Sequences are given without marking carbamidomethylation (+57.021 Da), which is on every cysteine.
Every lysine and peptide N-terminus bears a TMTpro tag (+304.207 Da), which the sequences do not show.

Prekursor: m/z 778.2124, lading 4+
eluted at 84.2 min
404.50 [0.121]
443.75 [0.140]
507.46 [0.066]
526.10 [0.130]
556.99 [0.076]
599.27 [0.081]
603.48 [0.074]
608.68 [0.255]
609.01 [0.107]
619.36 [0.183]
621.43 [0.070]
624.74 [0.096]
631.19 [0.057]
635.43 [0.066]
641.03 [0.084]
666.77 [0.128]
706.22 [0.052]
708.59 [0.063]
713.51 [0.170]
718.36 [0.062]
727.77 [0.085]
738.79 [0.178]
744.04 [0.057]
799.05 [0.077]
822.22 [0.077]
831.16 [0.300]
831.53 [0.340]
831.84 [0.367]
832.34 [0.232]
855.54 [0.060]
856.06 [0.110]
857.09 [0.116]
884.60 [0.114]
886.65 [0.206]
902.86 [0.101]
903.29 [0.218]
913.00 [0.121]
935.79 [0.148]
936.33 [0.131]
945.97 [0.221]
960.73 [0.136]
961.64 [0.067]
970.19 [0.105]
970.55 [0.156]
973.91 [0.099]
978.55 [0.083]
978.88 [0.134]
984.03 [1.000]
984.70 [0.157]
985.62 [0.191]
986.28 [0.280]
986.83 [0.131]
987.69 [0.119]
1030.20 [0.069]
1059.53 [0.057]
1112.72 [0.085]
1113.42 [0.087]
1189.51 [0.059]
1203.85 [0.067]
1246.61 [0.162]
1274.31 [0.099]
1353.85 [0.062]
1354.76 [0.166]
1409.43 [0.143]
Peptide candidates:
1. VPTANVSVVDLTCRLEKPAK [90%]
Theoretical neutral mass: 3108.8151 Da | Share of listed intensity explained: 16% | Backbone bonds with an ion: 8 of 19 | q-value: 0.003
Fragment annotation:
609.01 → y10+++
619.36 → y3+
822.22 → b13-H2O++
831.16 → b13++
856.06 → y9++
886.65 → b6+
913.00 → y10++
970.55 → y11++
1030.20 → b16++
1112.72 → y14++
1353.85 → y19++

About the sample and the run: Material from Macaca mulatta was analysed. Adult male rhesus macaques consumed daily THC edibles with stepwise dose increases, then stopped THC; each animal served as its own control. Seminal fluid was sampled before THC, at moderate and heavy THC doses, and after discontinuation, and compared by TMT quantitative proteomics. Conditions of this sample: run type: fraction series; material: seminal fluid; mixed conditions: pre-THC, moderate THC, heavy THC and post-discontinuation samples plus pooled reference. Proteins were proteolysed with trypsin. The mass spectrometer was Orbitrap Fusion. Fragment masses are of low resolution, good to about 0.5 m/z.